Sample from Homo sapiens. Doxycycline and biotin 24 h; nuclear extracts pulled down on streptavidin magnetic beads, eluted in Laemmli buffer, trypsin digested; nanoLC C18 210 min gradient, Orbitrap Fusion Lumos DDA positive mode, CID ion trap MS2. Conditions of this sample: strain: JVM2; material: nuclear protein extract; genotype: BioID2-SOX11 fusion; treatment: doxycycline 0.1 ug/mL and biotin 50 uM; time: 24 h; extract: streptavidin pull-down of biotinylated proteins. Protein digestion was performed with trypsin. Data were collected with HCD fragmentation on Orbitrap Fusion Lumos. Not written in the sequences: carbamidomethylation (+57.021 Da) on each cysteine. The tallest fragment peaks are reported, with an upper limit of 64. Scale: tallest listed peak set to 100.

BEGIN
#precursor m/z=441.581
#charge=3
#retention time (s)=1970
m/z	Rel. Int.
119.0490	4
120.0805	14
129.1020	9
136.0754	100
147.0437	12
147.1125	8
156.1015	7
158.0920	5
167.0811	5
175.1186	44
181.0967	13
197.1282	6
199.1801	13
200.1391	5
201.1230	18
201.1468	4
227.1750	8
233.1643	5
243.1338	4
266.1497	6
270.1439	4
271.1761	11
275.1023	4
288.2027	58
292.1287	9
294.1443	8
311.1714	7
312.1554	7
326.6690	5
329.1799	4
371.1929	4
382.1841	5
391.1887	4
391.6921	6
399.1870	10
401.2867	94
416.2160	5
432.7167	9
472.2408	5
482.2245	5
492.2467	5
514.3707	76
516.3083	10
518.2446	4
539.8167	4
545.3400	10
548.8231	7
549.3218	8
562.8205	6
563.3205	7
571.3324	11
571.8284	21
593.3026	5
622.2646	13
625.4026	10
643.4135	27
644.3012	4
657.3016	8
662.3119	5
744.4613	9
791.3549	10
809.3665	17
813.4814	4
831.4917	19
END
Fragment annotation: 136.0754 [imm Y], 401.2867 [y3], 514.3707 [y4], 288.2027 [y2], 175.1186 [y1], 643.4135 [y5], 571.8284 [y9-NH3²⁺], 831.4917 [y7], 809.3665 [b6], 199.1801 [internal-LL-CO], 271.1761 [y2-NH3], 571.3324 [y9-H2O²⁺], 516.3083 [y8²⁺], 625.4026 [y5-H2O], 791.3549 [b6-H2O], 744.4613 [y6], 292.1287 [b2], 227.1750 [internal-LL], 492.2467 [b3], 158.0920 [y1-NH3], 662.3119 [b5-H2O], 416.2160 [internal-QK[+72.0211]S], 275.1023 [b2-NH3], 813.4814 [y7-H2O], 243.1338 [internal-EL], 329.1799 [internal-QK[+72.0211]], 518.2446 [internal-K[+72.0211]STE], 201.1468 [y3²⁺]
Best hit: YQK[+72.0211]STELLIR [moderate, 75%] or anything else [very low, 25%]
Precursor neutral mass: 1321.721 Da